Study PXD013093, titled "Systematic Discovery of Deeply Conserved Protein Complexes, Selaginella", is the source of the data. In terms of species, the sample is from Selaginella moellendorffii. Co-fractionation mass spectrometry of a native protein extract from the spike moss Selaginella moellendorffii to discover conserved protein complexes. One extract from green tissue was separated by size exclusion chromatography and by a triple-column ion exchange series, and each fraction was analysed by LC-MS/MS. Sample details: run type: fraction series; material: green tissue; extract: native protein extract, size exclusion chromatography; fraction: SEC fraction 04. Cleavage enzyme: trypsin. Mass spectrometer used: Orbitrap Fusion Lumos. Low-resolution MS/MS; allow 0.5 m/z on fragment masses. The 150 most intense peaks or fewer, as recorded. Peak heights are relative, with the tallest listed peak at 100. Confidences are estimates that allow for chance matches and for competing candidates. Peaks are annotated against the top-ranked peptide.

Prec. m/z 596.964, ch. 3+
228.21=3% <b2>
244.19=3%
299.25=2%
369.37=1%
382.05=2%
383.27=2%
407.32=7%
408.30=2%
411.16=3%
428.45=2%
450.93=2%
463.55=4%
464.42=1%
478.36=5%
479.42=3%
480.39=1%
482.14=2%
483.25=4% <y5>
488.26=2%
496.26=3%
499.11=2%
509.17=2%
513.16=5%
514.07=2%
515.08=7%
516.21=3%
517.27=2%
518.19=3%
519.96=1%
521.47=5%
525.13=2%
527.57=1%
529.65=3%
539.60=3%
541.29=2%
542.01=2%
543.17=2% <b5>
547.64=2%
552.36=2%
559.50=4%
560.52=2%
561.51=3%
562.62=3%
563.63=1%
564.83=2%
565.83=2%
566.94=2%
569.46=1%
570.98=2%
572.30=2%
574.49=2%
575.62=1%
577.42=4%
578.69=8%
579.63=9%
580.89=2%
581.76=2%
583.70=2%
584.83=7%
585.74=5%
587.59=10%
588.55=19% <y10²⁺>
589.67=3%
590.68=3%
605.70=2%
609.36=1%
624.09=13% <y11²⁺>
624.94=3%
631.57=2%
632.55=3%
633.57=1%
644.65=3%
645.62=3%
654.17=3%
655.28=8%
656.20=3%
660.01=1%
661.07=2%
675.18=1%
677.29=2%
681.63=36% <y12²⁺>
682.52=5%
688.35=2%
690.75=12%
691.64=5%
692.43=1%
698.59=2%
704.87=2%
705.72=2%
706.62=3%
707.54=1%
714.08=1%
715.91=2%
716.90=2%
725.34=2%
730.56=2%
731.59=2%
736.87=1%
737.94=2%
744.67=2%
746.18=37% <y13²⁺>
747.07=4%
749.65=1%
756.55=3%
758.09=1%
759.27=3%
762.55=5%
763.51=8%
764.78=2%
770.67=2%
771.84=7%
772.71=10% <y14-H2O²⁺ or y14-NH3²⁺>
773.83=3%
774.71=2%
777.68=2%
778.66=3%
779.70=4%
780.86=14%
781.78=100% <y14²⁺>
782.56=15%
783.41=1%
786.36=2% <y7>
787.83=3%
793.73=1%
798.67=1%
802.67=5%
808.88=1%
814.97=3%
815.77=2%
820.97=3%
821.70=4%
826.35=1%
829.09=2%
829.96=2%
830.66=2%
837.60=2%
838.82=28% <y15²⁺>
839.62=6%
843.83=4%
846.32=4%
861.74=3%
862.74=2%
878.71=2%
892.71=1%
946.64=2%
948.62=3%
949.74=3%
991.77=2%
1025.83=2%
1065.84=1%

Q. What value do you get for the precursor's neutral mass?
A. 1787.870 Da, which is the difference m/z − 1.00728 multiplied by 3.

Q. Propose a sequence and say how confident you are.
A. INAEDAFQNFRPGPGR
Estimated probability: 0.99

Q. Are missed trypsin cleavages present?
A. No missed cleavages.

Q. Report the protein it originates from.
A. Biotin carboxylase (SELMODRAFT_154584, D8SE04), residues 387 to 402 (not unique: other genes encoding it, 1).